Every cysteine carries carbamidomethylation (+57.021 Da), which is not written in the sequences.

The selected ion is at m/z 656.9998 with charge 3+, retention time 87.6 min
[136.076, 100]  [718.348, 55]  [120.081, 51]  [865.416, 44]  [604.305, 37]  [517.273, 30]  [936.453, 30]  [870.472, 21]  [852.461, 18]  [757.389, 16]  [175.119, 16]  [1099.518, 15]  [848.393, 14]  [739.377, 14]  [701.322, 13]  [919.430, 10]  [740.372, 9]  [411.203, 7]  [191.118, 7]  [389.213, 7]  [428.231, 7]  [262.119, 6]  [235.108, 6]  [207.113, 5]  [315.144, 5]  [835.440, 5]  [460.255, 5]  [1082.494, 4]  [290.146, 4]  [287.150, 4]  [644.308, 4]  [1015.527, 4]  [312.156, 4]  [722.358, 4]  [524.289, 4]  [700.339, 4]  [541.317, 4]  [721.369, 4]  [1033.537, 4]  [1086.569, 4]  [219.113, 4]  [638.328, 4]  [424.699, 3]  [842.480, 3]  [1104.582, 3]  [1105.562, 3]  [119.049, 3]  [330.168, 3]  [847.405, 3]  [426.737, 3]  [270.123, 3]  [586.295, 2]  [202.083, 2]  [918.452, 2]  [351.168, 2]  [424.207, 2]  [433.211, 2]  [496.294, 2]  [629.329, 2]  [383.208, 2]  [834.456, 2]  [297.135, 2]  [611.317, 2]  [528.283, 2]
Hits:
1. QWLIDTLYAFNSGAVDR (confident)
Calculated mass: 1967.9741 Da
Matched intensity: 93%
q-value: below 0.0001
Organism: Mus musculus
Measured neutral mass: 1967.978 Da
Peak labels:
[136.076, 100] [Imm-Y]  [718.348, 55] [y(7)]  [120.081, 51] [Imm-F]  [865.416, 44] [y(8)]  [604.305, 37] [y(6)]  [517.273, 30] [y(5)]  [936.453, 30] [y(9)]  [870.472, 21] [b(7)]  [852.461, 18] [b(7)-H2O]  [757.389, 16] [b(6)]  [175.119, 16] [y(1)]  [1099.518, 15] [y(10)]  [848.393, 14] [y(8)-NH3]  [739.377, 14] [b(6)-H2O]  [701.322, 13] [y(7)-NH3]  [919.430, 10] [y(9)-NH3]  [740.372, 9] [?]  [411.203, 7] [b(3)-NH3]  [191.118, 7] [internal-AF-CO]  [389.213, 7] [y(3)]  [428.231, 7] [b(3)]  [262.119, 6] [internal-FN]  [235.108, 6] [internal-YA]  [207.113, 5] [internal-YA-CO]  [315.144, 5] [b(2)]  [835.440, 5] [?]  [460.255, 5] [y(4)]  [1082.494, 4] [y(10)-NH3]  [290.146, 4] [y(2)]  [287.150, 4] [a(2)]  [644.308, 4] [?]  [1015.527, 4] [b(8)-H2O]  [312.156, 4] [internal-IDT-H2O]  [722.358, 4] [?]  [524.289, 4] [b(4)-NH3]  [700.339, 4] [y(7)-H2O]  [541.317, 4] [b(4)]  [721.369, 4] [?]  [1033.537, 4] [b(8)]  [1086.569, 4] [b(9)-H2O]  [219.113, 4] [internal-AF]  [638.328, 4] [b(5)-H2O]  [424.699, 3] [y(8)-NH3 2+]  [842.480, 3] [a(7)]  [1104.582, 3] [b(9)]  [1105.562, 3] [?]  [119.049, 3] [?]  [330.168, 3] [internal-IDT]  [847.405, 3] [y(8)-H2O]  [426.737, 3] [?]  [270.123, 3] [?]  [586.295, 2] [y(6)-H2O]  [202.083, 2] [internal-NS]  [918.452, 2] [y(9)-H2O]  [351.168, 2] [y(7)-NH3 2+]  [424.207, 2] [y(8)-H2O 2+]  [433.211, 2] [y(8) 2+]  [496.294, 2] [?]  [629.329, 2] [?]  [383.208, 2] [?]  [834.456, 2] [?]  [297.135, 2] [b(2)-H2O]  [611.317, 2] [?]  [528.283, 2] [internal-WLID]

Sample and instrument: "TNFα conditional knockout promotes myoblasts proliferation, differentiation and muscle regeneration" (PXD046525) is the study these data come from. Source organism: Mus musculus. Nuclear/cytoplasmic protein kit extraction, sonication, acetone precipitation, trypsin digestion, DTT/IAA; nanoLC (EASY-nLC 1200, 25 cm C18, 90 min gradient) on Orbitrap Exploris 480 with FAIMS (-45/-65 V), DDA top-25 HCD. Sample details: material: primary myoblasts; genotype: floxed control (Tnf flox); time: 2 days differentiation; extract: cytoplasmic protein fraction. enzyme=trypsin. MS2 spectra: HCD, acquired on Orbitrap Exploris 480.